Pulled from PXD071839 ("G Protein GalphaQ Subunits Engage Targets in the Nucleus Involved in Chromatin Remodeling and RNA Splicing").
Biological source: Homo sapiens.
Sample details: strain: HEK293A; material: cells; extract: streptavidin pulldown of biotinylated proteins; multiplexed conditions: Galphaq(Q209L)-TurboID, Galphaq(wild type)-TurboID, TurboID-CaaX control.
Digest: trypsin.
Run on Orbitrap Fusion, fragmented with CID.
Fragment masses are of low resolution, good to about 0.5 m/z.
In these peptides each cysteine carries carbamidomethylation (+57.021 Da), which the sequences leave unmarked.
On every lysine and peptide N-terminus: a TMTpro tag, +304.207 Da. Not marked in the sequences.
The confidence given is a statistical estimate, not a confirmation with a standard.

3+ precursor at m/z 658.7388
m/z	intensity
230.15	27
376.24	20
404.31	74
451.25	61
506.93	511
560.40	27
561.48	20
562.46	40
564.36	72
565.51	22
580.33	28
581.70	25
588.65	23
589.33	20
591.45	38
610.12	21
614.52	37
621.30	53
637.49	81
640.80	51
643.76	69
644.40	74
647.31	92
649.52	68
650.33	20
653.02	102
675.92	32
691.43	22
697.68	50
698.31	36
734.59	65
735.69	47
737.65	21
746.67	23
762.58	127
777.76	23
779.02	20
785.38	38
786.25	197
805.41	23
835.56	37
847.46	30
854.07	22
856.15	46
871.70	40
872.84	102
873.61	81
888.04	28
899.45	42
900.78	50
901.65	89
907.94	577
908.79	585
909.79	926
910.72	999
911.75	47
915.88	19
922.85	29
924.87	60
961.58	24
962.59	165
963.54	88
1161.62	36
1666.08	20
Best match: VTTQIDKEK
Match probability: 0.99
Modifications: only the fixed ones
Chemical formula: C69[13C]21H155N15[15N]6O26
Precursor mass error: -1.7 ppm
Share of listed intensity explained: 24%
Backbone bonds with an ion: 6 of 8
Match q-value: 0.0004
Source protein: STE20-like serine/threonine-protein kinase (SLK, Q9H2G2)
Fragment ions: a1 (376.24), b1 (404.31), y1 (451.25), y3++ (506.93), y2-H2O (562.46), y4++ (564.36), y2 (580.33), prec-H2O+++ (653.02), b4 (734.59), b8++ (762.58), y8++ (786.25), b5 (847.46), b6 (962.59), b6 isotope (963.54)